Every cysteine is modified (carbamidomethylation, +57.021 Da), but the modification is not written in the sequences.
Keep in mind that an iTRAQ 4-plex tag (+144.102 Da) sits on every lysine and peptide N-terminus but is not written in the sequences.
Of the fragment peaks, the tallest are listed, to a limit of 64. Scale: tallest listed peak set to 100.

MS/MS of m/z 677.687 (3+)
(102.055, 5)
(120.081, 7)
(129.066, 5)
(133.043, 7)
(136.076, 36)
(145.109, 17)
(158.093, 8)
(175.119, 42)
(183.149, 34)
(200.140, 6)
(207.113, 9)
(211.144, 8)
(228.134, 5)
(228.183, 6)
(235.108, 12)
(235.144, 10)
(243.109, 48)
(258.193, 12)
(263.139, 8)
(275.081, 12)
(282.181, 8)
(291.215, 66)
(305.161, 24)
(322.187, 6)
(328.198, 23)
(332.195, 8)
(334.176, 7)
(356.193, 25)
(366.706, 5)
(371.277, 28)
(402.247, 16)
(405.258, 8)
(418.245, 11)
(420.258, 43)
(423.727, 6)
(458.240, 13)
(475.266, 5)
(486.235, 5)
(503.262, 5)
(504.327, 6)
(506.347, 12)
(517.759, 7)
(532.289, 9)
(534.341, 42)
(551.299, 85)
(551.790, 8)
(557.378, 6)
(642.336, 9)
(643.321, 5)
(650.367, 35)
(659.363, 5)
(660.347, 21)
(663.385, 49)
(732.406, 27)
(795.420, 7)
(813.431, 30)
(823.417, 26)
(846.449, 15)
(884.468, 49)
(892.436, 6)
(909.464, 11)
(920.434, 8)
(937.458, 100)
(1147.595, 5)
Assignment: LLYECNPIAYVMEK - 99%
Formula: C87[13C]6H147N19[15N]2O25S2
Explained intensity: 67%
Backbone bonds with an ion: 12 of 13
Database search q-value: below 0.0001
Observed mass: 2030.039 Da
Order not fixed by the main ion series: P7-I8
Fragment ions:
b6 937.458
y3 551.299
y1 291.215
b4 663.385
y6 884.468
y2 420.258
b3 534.341
Imm-Y 136.076
y4 650.367
PI-CO internal 183.149
y5 813.431
b2 371.277
b5 823.417
whole tag 145.109
y2-H2O 402.247
AY internal 235.108
b1 258.193
a3 506.347
CN internal 275.081
a6 909.464
YV-CO internal 235.144
AY-CO internal 207.113
PIA internal 282.181
YV internal 263.139
b6-NH3 920.434
PI internal 211.144
Imm-C(cam) 133.043
AYV internal 334.176
y5-H2O 795.420
Imm-E 102.055
b8 1147.595

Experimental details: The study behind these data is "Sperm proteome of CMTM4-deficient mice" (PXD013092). Sample: Mus musculus. Conditions of this sample: material: sperm; itraq mix: Cmtm4 knockout and wild type. The digesting enzyme was trypsin. What were the spectra measured on? Q Exactive.